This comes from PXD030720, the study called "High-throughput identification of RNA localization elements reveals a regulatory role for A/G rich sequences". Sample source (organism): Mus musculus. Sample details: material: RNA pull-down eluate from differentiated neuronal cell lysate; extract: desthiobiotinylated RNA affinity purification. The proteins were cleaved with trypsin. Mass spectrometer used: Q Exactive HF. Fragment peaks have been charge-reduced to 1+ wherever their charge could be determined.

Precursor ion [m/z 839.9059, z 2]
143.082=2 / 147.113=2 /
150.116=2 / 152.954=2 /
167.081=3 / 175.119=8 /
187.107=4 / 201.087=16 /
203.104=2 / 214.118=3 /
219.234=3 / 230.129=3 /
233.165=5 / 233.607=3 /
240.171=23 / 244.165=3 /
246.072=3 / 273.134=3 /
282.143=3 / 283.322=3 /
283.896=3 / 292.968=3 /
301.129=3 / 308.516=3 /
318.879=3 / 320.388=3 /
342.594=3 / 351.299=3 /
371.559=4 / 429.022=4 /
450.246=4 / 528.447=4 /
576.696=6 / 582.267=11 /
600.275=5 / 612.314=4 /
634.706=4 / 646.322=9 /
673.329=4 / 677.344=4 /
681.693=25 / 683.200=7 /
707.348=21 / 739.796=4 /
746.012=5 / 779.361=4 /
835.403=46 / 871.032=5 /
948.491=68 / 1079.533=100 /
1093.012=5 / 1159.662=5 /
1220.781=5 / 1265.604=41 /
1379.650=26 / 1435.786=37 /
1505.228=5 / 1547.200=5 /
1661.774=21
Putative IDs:
#1 EAVNWMLQQEQFR [99%]
PTMs: none; Chemical formula: C74H111N21O22S; Precursor error: +2.3 ppm; Share of listed intensity explained: 58%; Cleavages seen: 9 of 12; Protein: E3 ubiquitin-protein ligase SHPRH (Shprh, Q7TPQ3)
Peak annotations:
mz,ion
175.119,y1
201.087,b2
214.118,int. VN
273.134,int. NW-28
282.143,b3-18
301.129,int. NW
450.246,y3
582.267,b5-18
600.275,b5
707.348,y5
835.403,y6
948.491,y7
1079.533,y8
1265.604,y9
1379.650,y10